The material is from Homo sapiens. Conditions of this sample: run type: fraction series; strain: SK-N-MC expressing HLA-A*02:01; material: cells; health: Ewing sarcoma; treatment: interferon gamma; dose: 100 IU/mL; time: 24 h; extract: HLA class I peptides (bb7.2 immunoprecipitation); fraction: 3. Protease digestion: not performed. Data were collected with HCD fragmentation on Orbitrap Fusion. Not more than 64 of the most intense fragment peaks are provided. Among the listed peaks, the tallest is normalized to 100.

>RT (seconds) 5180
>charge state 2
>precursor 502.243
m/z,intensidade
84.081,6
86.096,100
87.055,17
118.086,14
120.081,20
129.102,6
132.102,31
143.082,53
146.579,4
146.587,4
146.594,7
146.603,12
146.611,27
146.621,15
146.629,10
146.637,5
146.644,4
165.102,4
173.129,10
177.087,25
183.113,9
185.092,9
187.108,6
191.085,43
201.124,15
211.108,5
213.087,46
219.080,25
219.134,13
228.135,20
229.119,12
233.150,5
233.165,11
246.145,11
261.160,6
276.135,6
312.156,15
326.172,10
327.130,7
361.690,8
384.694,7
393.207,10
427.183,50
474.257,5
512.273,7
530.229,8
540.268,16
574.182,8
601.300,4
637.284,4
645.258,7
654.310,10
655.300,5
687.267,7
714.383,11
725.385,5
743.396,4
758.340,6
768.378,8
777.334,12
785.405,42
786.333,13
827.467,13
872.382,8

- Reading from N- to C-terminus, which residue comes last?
  Leucine or isoleucine, L/I.

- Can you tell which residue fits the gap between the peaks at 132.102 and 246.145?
  The residue matching the gap of 114.043 is asparagine (N), residue mass 114.043.

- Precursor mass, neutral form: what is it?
  1002.471 Da = 2 × (m/z − 1.00728).

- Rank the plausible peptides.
  SMPDVDLNL (near certain)

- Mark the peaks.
  132.102 y1, 246.145 y2, 474.257 y4, 785.405 y7, 219.080 b2, 530.229 b5, 645.258 b6, 758.340 b7, 872.382 b8, 228.135 y2-18, 229.119 y2-17, 768.378 y7-17, 191.085 a2, 312.156 internal PDV, 427.183 internal PDVD, 540.268 internal PDVDL, 654.310 internal PDVDLN, 86.096 Imm-L/I, 87.055 Imm-N

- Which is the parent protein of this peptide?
  Neuroblast differentiation-associated protein AHNAK (AHNAK, Q09666), residues 1324 to 1332.

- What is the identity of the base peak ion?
  At m/z 86.096: Imm-L/I, corresponding to the immonium ion of leucine or isoleucine.